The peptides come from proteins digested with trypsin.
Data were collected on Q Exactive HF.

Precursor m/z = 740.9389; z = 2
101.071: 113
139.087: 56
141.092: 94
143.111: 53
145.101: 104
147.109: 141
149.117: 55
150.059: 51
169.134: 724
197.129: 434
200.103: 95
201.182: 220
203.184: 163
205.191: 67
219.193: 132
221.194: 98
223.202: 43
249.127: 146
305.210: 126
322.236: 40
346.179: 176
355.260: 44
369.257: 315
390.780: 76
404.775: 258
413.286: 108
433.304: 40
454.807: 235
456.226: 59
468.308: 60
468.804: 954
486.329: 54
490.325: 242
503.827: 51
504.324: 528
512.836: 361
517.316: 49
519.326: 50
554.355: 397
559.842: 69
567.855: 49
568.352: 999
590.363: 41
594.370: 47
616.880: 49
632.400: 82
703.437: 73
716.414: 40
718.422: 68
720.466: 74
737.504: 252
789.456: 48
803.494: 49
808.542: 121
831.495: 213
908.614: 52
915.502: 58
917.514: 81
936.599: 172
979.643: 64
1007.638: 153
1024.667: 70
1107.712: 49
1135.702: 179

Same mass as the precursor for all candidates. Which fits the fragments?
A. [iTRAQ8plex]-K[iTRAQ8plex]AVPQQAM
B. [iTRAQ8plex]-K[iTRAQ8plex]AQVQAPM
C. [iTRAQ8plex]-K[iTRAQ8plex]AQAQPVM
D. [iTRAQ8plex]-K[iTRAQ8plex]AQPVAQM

It's C: [iTRAQ8plex]-K[iTRAQ8plex]AQAQPVM. How many b and y ions does each candidate match? 3 for A, 4 for B, 11 for C and 4 for D.

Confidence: 99%
Assignments: b5++ at 568.352, b4++ at 504.324, b1+ at 737.504, b5+ at 1135.702, y3+ at 346.179, b3+ at 936.599, b4+ at 1007.638, y2+ at 249.127, whole tag at 305.210, b2+ at 808.542, imm Q at 101.071, b5-NH3++ at 559.842, a4+ at 979.643, y4-H2O+ at 456.226, a3+ at 908.614, y1+ at 150.059, b6++ at 616.880